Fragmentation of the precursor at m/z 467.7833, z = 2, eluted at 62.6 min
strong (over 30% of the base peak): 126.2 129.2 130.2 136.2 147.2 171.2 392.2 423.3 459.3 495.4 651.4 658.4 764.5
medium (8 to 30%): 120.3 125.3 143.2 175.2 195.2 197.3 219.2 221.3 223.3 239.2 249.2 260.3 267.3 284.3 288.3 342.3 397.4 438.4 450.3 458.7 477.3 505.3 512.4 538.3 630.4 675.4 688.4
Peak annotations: 147.2 is y1; 260.3 is y2; 423.3 is y3; 538.3 is y4; 651.4 is y5; 764.5 is y6; 171.2 is b1; 284.3 is b2; 397.4 is b3; 512.4 is b4; 675.4 is b5; 129.2 is y1-H2O; 130.2 is y1-NH3; 143.2 is a1; 458.7 is prec-H2O 2+; 136.2 is Y immonium
Candidates, best first:
#1 [Carbamidomethyl]-LILDYLK | very likely
PTMs: carbamidomethylation on the N-terminus
Molecular formula: C45H75N9O12
Calculated mass: 933.5535 Da
Error: -1.6 ppm
Explained intensity: 50%
Backbone bonds with an ion: 6 of 6
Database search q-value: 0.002
Precursor neutral mass: 933.552 Da
Residues the ladder does not order: none

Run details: The biological material was derived from Salmonella phage SPN3US. Recorded for this sample: material: cells; medium: M9CA medium with glucose. The protease used was trypsin. The instrument used was Orbitrap Fusion Lumos. Fragment masses are of low resolution, good to about 0.5 m/z.